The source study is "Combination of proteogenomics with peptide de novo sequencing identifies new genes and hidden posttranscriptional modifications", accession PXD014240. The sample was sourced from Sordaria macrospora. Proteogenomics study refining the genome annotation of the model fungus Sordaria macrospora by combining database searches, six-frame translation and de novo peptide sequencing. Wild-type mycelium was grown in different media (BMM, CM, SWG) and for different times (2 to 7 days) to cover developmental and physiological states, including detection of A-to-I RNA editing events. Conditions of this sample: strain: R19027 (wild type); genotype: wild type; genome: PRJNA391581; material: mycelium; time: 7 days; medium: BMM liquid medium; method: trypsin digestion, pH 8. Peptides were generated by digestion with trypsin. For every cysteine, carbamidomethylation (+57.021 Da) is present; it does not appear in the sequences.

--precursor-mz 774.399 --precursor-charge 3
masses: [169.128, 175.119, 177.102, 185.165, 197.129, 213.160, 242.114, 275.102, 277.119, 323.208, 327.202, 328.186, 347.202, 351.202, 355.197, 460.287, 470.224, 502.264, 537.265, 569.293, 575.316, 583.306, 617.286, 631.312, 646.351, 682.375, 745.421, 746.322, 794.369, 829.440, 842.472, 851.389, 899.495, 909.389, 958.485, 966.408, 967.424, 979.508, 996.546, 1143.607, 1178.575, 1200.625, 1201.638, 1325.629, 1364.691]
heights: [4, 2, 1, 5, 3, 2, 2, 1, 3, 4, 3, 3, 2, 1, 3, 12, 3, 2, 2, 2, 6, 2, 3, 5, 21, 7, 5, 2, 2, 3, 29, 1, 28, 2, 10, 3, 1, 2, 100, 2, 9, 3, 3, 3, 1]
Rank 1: IVDPSGLFEYGFPGPVADLATR
Chance of being right: 99%
Lower-ranked matches: none
Molecular formula: C108H161N25O32 | Calculated monoisotopic mass: 2320.1739 Da | Matched intensity: 88% | Bond coverage: 17 of 21 | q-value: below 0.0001 | Measured neutral mass: 2320.175 Da
Annotation:
175.119: y1
347.202: y3
460.287: y4
575.316: y5
646.351: y6
745.421: y7
842.472: y8
899.495: y9
996.546: y10
1143.607: y11
1200.625: y12
213.160: b2
328.186: b3
569.293: b6
682.375: b7
829.440: b8
958.485: b9
1178.575: b11
1325.629: b12
979.508: y10-17
185.165: a2
197.129: internal PV
242.114: internal PSG
277.119: internal FE
351.202: internal PGPV
355.197: internal PSGL
502.264: internal PSGLF
537.265: internal PGPVAD
1201.638: y12 isotope